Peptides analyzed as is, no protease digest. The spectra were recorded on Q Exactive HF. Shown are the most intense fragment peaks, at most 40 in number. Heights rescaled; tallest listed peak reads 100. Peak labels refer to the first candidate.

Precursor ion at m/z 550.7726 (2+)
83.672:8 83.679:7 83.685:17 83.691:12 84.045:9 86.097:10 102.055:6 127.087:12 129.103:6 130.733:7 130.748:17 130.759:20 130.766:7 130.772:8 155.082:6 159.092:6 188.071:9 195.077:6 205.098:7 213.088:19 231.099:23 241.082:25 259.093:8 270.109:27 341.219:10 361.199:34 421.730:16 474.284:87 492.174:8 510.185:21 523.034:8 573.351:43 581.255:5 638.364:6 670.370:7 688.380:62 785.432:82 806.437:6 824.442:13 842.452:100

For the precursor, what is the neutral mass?
1099.531 Da [(m/z − 1.00728) × 2].

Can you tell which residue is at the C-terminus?
W, that is, tryptophan.

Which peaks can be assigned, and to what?
- y7, 842.452
- y3, 474.284
- y6, 785.432
- y5, 688.380
- y4, 573.351
- y2, 361.199
- int. GPD, 270.109
- b2-18, 241.082
- a2, 231.099
- b5-18, 510.185
- int. PD, 213.088
- y7^2, 421.730
- y7-18, 824.442
- int. GP-28, 127.087
- L/I immonium, 86.097
- E-18 immonium, 84.045
- b2, 259.093
- y1, 205.098
- y5-18, 670.370
- int. GP, 155.082
- W immonium, 159.092
- a1, 102.055

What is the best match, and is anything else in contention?
EEGPDVLRW
Confidence in the match: secure
Could also be: nothing close

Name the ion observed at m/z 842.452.
You are looking at y7 at m/z 842.452, which corresponds to the last 7 residues (GPDVLRW), charge 1+.

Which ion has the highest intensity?
m/z 842.452 is y7: the last 7 residues (GPDVLRW), charge 1+.

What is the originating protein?
Protein transport protein Sec23A (SEC23A, Q15436), residues 537 to 545 (shared; other genes: 1).